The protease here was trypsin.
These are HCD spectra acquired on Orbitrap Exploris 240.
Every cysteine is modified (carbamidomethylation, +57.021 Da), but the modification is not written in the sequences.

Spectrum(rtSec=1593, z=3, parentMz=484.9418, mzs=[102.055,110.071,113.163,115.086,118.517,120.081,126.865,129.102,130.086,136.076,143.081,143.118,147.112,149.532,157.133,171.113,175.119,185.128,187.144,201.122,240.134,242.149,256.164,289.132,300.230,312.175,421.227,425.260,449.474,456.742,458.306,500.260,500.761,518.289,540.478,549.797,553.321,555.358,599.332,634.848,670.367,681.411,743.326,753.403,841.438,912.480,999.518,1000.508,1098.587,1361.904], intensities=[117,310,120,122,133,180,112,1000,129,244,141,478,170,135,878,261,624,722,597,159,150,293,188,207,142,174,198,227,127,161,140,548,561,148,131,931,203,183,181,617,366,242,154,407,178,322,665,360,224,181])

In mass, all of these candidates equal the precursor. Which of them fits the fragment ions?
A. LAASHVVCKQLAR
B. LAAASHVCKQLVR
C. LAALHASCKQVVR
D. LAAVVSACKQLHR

Pick D, LAAVVSACKQLHR. The counts of b and y ions that match are 6 for A, 6 for B, 6 for C and 18 for D.

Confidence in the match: very high
Labelled peaks: y1 (175.12), y2 (312.18), y3 (425.26), y4 (553.32), y5 (681.41), y6 (841.44), y6 2+ (421.23), y7 (912.48), y7 2+ (456.74), y8 (999.52), y8 2+ (500.26), y9 (1098.59), y9 2+ (549.80), y10 2+ (599.33), y11 2+ (634.85), y12 2+ (670.37), b2 (185.13), b3 (256.16), a2 (157.13), internal AA-CO (115.09), internal AA (143.08), internal AV-CO (143.12), internal AV (171.11), internal QL (242.15), internal CK (289.13), immonium H (110.07), y8 2+ M+1 (500.76)